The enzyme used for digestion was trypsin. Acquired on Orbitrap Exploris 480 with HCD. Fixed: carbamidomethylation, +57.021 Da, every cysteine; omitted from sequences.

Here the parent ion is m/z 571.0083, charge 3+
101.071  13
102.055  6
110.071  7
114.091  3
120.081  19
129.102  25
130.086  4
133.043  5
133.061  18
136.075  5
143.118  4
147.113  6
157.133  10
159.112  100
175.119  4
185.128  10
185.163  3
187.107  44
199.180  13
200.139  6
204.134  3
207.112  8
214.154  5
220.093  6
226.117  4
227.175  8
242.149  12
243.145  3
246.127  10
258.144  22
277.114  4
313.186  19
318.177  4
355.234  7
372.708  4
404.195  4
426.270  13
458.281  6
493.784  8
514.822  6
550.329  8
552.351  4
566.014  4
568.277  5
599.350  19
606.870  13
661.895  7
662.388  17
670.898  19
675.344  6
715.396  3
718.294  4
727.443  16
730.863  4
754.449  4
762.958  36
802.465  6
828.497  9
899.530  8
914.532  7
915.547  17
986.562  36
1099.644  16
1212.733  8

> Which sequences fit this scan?
SVALQLISATKPLANGK, almost certain, 99%

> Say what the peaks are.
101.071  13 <immonium Q>
102.055  6 <?>
110.071  7 <?>
114.091  3 <?>
120.081  19 <?>
129.102  25 <y1-H2O>
130.086  4 <y1-NH3>
133.043  5 <?>
133.061  18 <?>
136.075  5 <?>
143.118  4 <?>
147.113  6 <y1>
157.133  10 <int(AL-CO)>
159.112  100 <a2>
175.119  4 <?>
185.128  10 <int(AL)>
185.163  3 <?>
187.107  44 <b2>
199.180  13 <int(LI-CO)>
200.139  6 <?>
204.134  3 <y2>
207.112  8 <?>
214.154  5 <int(LQ-CO)>
220.093  6 <?>
226.117  4 <?>
227.175  8 <int(LI)>
242.149  12 <int(LQ)>
243.145  3 <?>
246.127  10 <?>
258.144  22 <b3>
277.114  4 <?>
313.186  19 <int(ALQ)>
318.177  4 <y3>
355.234  7 <int(LQL)>
372.708  4 <?>
404.195  4 <?>
426.270  13 <int(ALQL)>
458.281  6 <?>
493.784  8 <y10²⁺>
514.822  6 <?>
550.329  8 <y11²⁺>
552.351  4 <?>
566.014  4 <?>
568.277  5 <?>
599.350  19 <y6>
606.870  13 <y12²⁺>
661.895  7 <?>
662.388  17 <y13-NH3²⁺>
670.898  19 <y13²⁺>
675.344  6 <?>
715.396  3 <?>
718.294  4 <?>
727.443  16 <y7>
730.863  4 <?>
754.449  4 <b15²⁺>
762.958  36 <y15²⁺>
802.465  6 <?>
828.497  9 <y8>
899.530  8 <y9>
914.532  7 <?>
915.547  17 <?>
986.562  36 <y10>
1099.644  16 <y11>
1212.733  8 <y12>

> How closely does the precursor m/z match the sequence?
Expected m/z 571.0086; deviation -0.5 ppm.

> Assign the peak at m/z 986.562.
m/z 986.562 is due to y10, that is, the last 10 residues (SATKPLANGK), charge 1+.

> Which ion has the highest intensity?
m/z 159.112 represents a2, namely the first 2 residues (SV), charge 1+, minus CO.

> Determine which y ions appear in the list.
y1, y2, y3, y6, y7, y8, y9, y10, y11, y12, y13 and y15.